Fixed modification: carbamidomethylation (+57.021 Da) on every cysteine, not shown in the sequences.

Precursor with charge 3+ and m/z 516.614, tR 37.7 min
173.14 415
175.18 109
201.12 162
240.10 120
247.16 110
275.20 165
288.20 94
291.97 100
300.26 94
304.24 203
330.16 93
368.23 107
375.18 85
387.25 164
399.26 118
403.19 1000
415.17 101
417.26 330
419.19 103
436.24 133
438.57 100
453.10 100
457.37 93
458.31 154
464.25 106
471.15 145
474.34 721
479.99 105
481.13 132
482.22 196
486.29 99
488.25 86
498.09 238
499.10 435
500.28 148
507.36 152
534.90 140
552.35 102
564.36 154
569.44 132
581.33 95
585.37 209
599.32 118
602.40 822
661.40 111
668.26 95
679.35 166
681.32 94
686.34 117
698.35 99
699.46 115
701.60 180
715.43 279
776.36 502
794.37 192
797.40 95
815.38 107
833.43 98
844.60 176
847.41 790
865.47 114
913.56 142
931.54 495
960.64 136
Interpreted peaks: y(1) 175.18, y(2) 288.20, y(3) 387.25, y(4) 474.34, y(5) 602.40, y(6) 715.43, y(7) 844.60, y(8) 931.54, b(2) 201.12, b(8) 833.43, b(11)++ 581.33, y(5)-NH3 585.37, b(4)-H2O 399.26, b(6)-H2O 599.32, b(7)-H2O 686.34, b(8)-H2O 815.38, a(2) 173.14, b(4) or b(8)++ 417.26
Plausible peptides:
- SLDTTVSELQSVIR - confident
Modified residues: none; Calculated mass: 1546.8203 Da; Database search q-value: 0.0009; Neutral mass: 1546.820 Da; Order taken from the database: S1-L2, D3-V6

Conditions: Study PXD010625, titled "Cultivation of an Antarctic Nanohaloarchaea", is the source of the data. The sample: run type: fraction series; organism: Candidatus Nanohaloarchaeum antarcticus with Halorubrum lacusprofundi (enrichment co-culture); material: cells (whole cell protein extract); extract: SDS-PAGE gel slice, in-gel trypsin digest; fraction: gel slice 95-175 kDa. Enzyme: trypsin. Instrument = Orbitrap Fusion Lumos. Expect fragment mass errors of up to 0.5 m/z.